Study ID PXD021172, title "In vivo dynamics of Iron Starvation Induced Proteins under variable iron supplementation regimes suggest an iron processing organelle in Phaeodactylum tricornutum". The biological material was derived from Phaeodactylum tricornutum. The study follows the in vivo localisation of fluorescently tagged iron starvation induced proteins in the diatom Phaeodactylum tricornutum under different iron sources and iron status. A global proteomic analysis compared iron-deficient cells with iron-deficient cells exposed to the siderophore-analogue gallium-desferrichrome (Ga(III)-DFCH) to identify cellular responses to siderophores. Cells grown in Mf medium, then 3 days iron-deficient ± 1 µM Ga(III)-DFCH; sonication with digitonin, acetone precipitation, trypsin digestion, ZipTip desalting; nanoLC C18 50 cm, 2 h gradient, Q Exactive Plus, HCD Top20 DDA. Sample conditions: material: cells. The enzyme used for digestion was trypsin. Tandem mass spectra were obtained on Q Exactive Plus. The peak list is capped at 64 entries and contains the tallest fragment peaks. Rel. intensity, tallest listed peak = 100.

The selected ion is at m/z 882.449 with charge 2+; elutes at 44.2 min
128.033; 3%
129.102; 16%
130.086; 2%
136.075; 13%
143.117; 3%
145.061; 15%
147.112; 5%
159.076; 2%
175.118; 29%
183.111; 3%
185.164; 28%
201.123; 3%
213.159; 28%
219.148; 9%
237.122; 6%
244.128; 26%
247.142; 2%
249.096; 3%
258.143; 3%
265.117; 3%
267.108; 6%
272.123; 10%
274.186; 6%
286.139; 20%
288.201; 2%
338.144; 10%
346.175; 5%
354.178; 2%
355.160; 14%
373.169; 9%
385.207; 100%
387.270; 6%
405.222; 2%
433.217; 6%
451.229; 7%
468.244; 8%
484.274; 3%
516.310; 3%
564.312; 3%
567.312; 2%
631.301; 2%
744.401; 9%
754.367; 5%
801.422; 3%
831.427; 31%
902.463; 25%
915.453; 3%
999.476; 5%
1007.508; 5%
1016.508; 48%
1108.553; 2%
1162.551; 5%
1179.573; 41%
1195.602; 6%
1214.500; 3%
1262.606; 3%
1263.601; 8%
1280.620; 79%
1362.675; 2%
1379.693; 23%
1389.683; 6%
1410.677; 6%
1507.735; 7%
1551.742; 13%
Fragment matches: 175.118 y1; 274.186 y2; 387.270 y3; 516.310 y4; 744.401 y6; 831.427 y7; 902.463 y8; 1016.508 y9; 1179.573 y10; 1280.620 y11; 1379.693 y12; 1551.742 y13; 213.159 b2; 385.207 b3; 484.274 b4; 999.476 y9-NH3; 1162.551 y10-NH3; 1262.606 y11-H2O; 1263.601 y11-NH3; 567.312 b5-H2O; 915.453 b8-H2O; 185.164 a2; 159.076 AS internal; 183.111 VT-H2O internal; 201.123 VT internal; 237.122 TY-CO internal; 244.128 D(cam)V-CO internal; 258.143 LD(cam)-CO internal; 265.117 TY internal; 272.123 D(cam)V internal; 286.139 LD(cam) internal; 355.160 D(cam)VT-H2O internal; 373.169 D(cam)VT internal; 136.075 immonium Y
Ranking:
  VLD(cam)VTYNASNNELVR (probable, 90%)
Modified residues: carbamidomethylation on D3 | Molecular formula: C75H122N22O27 | Share of listed intensity explained: 79% | Source protein: 40S ribosomal protein S8 (PTTT1_LOCUS1845, A0A8J9SD94) | Observed mass: 1762.883 Da | Order not fixed by the main ion series: V1-L2